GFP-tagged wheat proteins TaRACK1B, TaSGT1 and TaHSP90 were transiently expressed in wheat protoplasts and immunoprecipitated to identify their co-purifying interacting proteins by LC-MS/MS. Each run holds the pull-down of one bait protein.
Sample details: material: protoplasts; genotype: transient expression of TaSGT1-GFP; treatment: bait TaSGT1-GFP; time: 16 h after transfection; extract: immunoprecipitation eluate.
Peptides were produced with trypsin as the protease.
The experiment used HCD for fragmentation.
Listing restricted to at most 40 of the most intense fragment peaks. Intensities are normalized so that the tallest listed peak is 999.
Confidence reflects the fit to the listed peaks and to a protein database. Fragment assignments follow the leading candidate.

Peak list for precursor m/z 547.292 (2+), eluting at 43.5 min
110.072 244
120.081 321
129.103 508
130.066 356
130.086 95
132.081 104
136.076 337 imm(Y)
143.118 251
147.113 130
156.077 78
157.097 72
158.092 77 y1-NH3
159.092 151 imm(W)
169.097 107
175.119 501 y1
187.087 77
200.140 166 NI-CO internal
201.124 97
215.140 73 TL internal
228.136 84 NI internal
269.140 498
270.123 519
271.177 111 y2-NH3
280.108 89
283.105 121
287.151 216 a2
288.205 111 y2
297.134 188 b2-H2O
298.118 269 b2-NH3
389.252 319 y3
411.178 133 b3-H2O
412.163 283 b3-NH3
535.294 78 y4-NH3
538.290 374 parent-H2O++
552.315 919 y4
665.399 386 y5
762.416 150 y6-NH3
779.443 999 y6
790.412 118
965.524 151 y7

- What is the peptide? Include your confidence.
  QWNIYTLR (confident)

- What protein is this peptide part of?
  Plastid acetyl-CoA carboxylase (Acc-1, A0A9R1IZV8), residues 1349 to 1356 (other genes whose proteins hold it: 3).